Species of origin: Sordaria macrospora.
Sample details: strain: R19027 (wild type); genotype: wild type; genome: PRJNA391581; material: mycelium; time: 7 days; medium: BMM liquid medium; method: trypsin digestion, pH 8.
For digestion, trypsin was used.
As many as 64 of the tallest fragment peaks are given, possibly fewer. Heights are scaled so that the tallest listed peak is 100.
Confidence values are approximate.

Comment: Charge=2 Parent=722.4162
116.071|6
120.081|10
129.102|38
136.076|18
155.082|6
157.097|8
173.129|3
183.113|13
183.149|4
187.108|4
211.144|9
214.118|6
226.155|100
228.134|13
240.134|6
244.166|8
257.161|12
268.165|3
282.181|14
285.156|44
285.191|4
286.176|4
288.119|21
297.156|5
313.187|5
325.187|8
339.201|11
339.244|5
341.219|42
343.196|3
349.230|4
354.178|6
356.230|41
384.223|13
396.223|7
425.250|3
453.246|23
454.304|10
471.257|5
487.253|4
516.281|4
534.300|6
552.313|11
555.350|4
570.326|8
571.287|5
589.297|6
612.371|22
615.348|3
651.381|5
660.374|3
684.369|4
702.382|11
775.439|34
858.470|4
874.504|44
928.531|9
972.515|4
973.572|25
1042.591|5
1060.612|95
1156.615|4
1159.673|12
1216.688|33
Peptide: LGGKDVLVSGGADKK
ID confidence: 80%
Lower-ranked matches: none close
Measured neutral mass: 1442.818 Da
Matched peaks:
m/z 129.102: y1-18
m/z 228.134: b3
m/z 339.201: b4-17
m/z 343.196: internal-KDV
m/z 356.230: b4
m/z 453.246: b5-18
m/z 471.257: b5
m/z 552.313: b6-18
m/z 570.326: b6
m/z 874.504: y9
m/z 973.572: y10
m/z 1216.688: y12